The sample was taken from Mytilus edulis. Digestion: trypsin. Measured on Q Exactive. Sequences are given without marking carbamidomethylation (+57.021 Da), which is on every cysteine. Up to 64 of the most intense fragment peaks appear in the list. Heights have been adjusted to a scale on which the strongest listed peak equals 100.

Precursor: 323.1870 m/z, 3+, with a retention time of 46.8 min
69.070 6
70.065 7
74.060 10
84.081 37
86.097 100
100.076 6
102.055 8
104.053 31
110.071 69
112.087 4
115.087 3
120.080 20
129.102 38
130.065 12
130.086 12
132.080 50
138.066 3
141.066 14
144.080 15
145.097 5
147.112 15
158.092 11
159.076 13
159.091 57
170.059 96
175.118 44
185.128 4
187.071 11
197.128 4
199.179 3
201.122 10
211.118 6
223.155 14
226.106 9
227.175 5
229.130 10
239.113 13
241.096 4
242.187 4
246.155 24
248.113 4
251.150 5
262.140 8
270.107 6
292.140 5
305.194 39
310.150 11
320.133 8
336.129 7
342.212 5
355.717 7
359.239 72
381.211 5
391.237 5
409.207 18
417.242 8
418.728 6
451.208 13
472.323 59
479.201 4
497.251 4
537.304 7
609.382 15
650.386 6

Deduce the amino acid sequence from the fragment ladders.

Precursor neutral mass is 966.539 Da (m/z 323.1870, charge state 3+).

Take water plus a proton (19.018) as the start and read the y series from the C-terminus:
y1 175.118: +156.100 = R
y2 246.155: +71.037 = A
y3 359.239: +113.084 = L/I
y4 472.323: +113.084 = L/I
y5 609.382: +137.059 = H
MH+ exceeds the last y ion by 358.16, corresponding to a gap (residues unknown)

So far the sequence reads [gap 358.16]HLLAR, with masses in place of the unread parts. L stands for leucine or isoleucine, which have the same mass.

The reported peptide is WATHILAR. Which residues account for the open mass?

The gap of 358.16 is WAT, calculated 358.164.
Total: 966.540 Da calculated, 966.539 Da from the precursor.

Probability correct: 99%
Peak labels: imm. T at 74.060, imm. L/I at 86.097, imm. H at 110.071, imm. R-17 at 112.087, y(1)-17 at 158.092, imm. W at 159.091, y(1) at 175.118, internal LA at 185.128, internal IL-28 at 199.179, internal TH-28 at 211.118, internal HI-28 at 223.155, internal IL at 227.175, y(2)-17 at 229.130, internal TH at 239.113, y(2) at 246.155, internal HI at 251.150, internal ATH-18 at 292.140, y(5)^2+ at 305.194, internal ATH at 310.150, y(3)-17 at 342.212, y(6)^2+ at 355.717, y(3) at 359.239, y(7)^2+ at 391.237, y(4) at 472.323, y(5) at 609.382